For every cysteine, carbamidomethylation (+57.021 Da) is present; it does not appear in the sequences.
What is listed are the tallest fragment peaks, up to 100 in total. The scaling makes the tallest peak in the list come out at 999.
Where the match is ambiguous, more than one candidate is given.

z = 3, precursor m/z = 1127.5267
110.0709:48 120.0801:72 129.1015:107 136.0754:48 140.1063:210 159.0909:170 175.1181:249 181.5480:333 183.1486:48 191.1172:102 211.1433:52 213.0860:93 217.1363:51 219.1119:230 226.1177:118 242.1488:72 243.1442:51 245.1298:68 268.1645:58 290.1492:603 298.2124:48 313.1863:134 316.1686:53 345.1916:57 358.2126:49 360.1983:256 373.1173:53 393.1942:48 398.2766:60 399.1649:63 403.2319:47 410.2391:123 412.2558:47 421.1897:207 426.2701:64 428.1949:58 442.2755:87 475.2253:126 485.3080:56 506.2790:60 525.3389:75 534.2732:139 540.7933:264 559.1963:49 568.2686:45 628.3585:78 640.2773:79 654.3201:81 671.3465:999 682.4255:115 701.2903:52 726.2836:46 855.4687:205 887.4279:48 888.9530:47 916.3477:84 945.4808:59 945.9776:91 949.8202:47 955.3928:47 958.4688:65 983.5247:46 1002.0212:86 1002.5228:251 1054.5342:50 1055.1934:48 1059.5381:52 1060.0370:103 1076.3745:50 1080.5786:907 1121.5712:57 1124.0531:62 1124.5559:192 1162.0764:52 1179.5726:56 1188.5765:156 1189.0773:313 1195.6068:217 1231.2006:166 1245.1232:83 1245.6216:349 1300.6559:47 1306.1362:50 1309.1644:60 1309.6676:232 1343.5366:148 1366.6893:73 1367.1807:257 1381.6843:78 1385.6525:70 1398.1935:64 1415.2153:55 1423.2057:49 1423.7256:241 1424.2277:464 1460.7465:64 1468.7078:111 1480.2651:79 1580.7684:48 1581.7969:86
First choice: ALGALVDSCAPGLCPDWESWDPQK(+56.03)PVDNAR
Certainty: 90%
Mods: propionylation on K24
Calculated mass: 3379.5602 Da
Error: -0.6 ppm
Intensity explained: 38%
Bonds covered: 17 of 29
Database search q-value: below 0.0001
Organism: Homo sapiens
Observed mass: 3379.558 Da
Residues the ladder does not order: A1-G3, D7-C9, P11-C14, P15-E18, P25-V26, N28-A29
Fragment ions:
y6: 671.3465
y9: 1080.5786
y9²⁺: 540.7933
y3: 360.1983
y1: 175.1181
y10: 1195.6068
y7: 855.4687
imm(W): 159.0909
b4: 313.1863
y4: 475.2253
int. PQK(+56.03): 410.2391
int. APG: 226.1177
y12: 1468.7078
y6-NH3: 654.3201
int. PGLCPD: 640.2773
y11: 1381.6843
b6: 525.3389
b3: 242.1488
b14: 1385.6525
b10: 958.4688
b5: 426.2701
int. PDW: 399.1649
a5: 398.2766
int. PGLC: 428.1949
int. PGL: 268.1645
int. CPD: 373.1173
int. CPDW: 559.1963
b9: 887.4279
y8: 983.5247

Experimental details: The study's record names Escherichia coli and Homo sapiens. The sample: strain: A549; material: cells; treatment: 4% formaldehyde fixation; dose: 1 mM labeling reagent; time: 30 min labeling; medium: Ham's F-12K with 10% FBS. Cleaved with trypsin. For these measurements the instrument was Orbitrap Eclipse and fragmentation was done by HCD.